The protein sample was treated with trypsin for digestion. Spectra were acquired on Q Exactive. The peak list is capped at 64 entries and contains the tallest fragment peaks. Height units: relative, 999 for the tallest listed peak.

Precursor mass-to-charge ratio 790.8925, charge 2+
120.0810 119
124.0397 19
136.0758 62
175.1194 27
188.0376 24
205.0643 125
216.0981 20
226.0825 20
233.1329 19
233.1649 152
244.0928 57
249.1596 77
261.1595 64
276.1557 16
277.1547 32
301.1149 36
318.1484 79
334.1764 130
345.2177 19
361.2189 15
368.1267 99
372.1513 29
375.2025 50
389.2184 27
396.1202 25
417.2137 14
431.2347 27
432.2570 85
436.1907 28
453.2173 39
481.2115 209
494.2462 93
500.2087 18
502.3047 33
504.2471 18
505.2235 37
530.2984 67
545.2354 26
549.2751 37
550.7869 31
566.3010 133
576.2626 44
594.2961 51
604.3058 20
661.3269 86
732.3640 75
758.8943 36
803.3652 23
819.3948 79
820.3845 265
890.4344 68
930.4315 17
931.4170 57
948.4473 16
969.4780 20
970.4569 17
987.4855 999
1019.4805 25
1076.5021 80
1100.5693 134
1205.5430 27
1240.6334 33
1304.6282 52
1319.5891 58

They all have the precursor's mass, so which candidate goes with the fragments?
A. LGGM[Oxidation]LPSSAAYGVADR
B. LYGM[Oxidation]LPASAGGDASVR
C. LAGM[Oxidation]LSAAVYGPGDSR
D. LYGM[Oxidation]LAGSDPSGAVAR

Answer B: LYGM[Oxidation]LPASAGGDASVR. Series b and y, matched ions: 1 for A, 17 for B, 1 for C and 11 for D.

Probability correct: 99%
Fragment ions: 136.0758 = Y immonium; 175.1194 = y(1); 205.0643 = int(GM[Oxidation]); 216.0981 = int(SAG); 244.0928 = int(GDA); 249.1596 = a(2); 277.1547 = b(2); 301.1149 = int(AGGD); 318.1484 = int(GM[Oxidation]L); 334.1764 = b(3); 361.2189 = y(3); 368.1267 = int(YGM[Oxidation]); 417.2137 = b(4)-CH4SO; 432.2570 = y(4); 453.2173 = a(4); 481.2115 = b(4); 494.2462 = y(11)++; 530.2984 = b(5)-CH4SO; 550.7869 = y(12)++; 566.3010 = a(5); 594.2961 = b(5); 604.3058 = y(6); 661.3269 = y(7); 732.3640 = y(8); 758.8943 = precursor-CH4SO++; 819.3948 = y(9); 890.4344 = y(10); 969.4780 = y(11)-H2O; 970.4569 = y(11)-NH3; 987.4855 = y(11); 1100.5693 = y(12); 1240.6334 = y(14)-CH4SO; 1304.6282 = y(14)